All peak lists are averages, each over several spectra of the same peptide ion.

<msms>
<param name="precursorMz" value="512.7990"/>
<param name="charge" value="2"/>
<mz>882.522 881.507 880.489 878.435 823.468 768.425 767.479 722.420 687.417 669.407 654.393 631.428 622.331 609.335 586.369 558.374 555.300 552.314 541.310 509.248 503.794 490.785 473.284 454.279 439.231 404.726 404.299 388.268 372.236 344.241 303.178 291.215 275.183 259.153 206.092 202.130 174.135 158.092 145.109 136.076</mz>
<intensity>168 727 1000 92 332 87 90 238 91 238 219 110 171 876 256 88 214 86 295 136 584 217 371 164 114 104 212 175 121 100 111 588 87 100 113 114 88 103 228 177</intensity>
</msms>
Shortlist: {"[iTRAQ4plex]-GTIGITYR": "99%"}
Chemical formula: C43[13C]3H77N12[15N]O13
Calculated monoisotopic mass: 1023.5835 Da
Share of listed intensity explained: 46%
Order taken from the database: Y7-R8
Annotated peaks:
136.076  immonium Y
145.109  whole tag
158.092  y1-NH3
174.135  a1
202.130  b1
275.183  a2
303.178  b2
388.268  a3
439.231  y3
473.284  b4
503.794  precursor-H2O(2+)
552.314  y4
558.374  a5
586.369  b5
609.335  y5
669.407  b6-H2O
687.417  b6
722.420  y6
823.468  y7

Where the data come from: Sample origin: Plasmodium falciparum. These are HCD spectra.